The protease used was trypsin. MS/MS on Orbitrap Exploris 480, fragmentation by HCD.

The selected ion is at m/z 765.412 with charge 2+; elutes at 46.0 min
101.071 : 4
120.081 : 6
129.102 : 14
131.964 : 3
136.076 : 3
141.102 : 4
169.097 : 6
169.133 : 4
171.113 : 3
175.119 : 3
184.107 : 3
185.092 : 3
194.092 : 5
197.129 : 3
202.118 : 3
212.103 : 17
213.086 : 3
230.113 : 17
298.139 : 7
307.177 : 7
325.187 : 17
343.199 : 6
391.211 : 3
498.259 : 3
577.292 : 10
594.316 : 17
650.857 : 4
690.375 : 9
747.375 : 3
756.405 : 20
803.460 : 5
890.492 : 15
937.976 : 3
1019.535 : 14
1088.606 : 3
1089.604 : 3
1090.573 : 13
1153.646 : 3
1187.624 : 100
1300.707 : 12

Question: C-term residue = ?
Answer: R, arginine.

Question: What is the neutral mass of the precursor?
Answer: 1528.809 Da, from (m/z − 1.00728) × 2.

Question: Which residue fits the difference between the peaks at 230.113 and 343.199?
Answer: The step is 113.086; leucine or isoleucine (L/I) has residue mass 113.084 and matches it.

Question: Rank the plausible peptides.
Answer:
* QTLPAESLIWICR	confident

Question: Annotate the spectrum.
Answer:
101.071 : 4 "a1+"
120.081 : 6 "unassigned"
129.102 : 14 "unassigned"
131.964 : 3 "unassigned"
136.076 : 3 "unassigned"
141.102 : 4 "internal PA-CO"
169.097 : 6 "internal PA"
169.133 : 4 "unassigned"
171.113 : 3 "unassigned"
175.119 : 3 "y1+"
184.107 : 3 "unassigned"
185.092 : 3 "unassigned"
194.092 : 5 "unassigned"
197.129 : 3 "unassigned"
202.118 : 3 "a2+"
212.103 : 17 "b2-H2O+"
213.086 : 3 "b2-NH3+"
230.113 : 17 "b2+"
298.139 : 7 "internal PAE"
307.177 : 7 "unassigned"
325.187 : 17 "b3-H2O+"
343.199 : 6 "b3+"
391.211 : 3 "y3+"
498.259 : 3 "internal PAESL"
577.292 : 10 "y4+"
594.316 : 17 "y10++"
650.857 : 4 "y11++"
690.375 : 9 "y5+"
747.375 : 3 "unassigned"
756.405 : 20 "prec-H2O++"
803.460 : 5 "y6+"
890.492 : 15 "y7+"
937.976 : 3 "unassigned"
1019.535 : 14 "y8+"
1088.606 : 3 "unassigned"
1089.604 : 3 "unassigned"
1090.573 : 13 "y9+"
1153.646 : 3 "unassigned"
1187.624 : 100 "y10+"
1300.707 : 12 "y11+"

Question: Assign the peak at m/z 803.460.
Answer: m/z 803.460 = y6+; the last 6 residues (LIWICR), charge 1+.

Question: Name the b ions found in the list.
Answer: b2 and b3.